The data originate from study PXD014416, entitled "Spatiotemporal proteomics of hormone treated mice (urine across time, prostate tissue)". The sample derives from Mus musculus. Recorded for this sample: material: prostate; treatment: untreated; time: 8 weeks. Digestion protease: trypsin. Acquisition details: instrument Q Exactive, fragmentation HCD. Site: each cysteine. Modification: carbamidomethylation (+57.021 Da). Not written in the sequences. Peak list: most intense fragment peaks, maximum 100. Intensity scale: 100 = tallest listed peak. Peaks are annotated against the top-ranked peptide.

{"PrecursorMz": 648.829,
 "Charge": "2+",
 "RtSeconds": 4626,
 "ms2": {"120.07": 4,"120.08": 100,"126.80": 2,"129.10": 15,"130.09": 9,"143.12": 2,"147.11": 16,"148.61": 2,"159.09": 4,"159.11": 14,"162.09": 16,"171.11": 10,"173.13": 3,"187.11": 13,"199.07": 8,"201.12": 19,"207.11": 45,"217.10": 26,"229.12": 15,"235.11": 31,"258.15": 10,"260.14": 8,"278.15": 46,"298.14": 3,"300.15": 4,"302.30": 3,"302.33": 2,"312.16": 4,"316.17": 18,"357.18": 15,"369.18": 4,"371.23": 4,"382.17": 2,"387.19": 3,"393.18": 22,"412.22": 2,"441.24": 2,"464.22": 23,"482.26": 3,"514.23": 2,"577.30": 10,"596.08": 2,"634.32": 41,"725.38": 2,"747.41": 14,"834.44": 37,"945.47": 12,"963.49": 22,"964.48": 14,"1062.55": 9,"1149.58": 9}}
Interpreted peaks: y1 +K 147.11, y2 +M 278.15, y3 +N[Deamidated] 393.18, y4 +A 464.22, y5 +L 577.30, y6 +G 634.32, y7 +L 747.41, y8 +S 834.44, y9 +E 963.49, y10 +V 1062.55, y11 +S 1149.58, b2 +FS 235.11, y1-H2O 129.10, y1-NH3 130.09, y2-H2O 260.14, y9-H2O 945.47, b2-H2O 217.10, b3-H2O 316.17, a2 207.11, internal LG-CO 143.12, internal SV-CO 159.11, internal LG 171.11, internal SL-CO 173.13, internal SV 187.11, internal SL 201.12, internal VE 229.12, internal SLG 258.15, internal LAN[Deamidated] 300.15, internal GLAN[Deamidated] 357.18, internal SLGL 371.23, internal ESLG 387.19, immonium F 120.08
Proposed peptide: FSVESLGLAN[Deamidated]MK (near certain)
Species: Mus musculus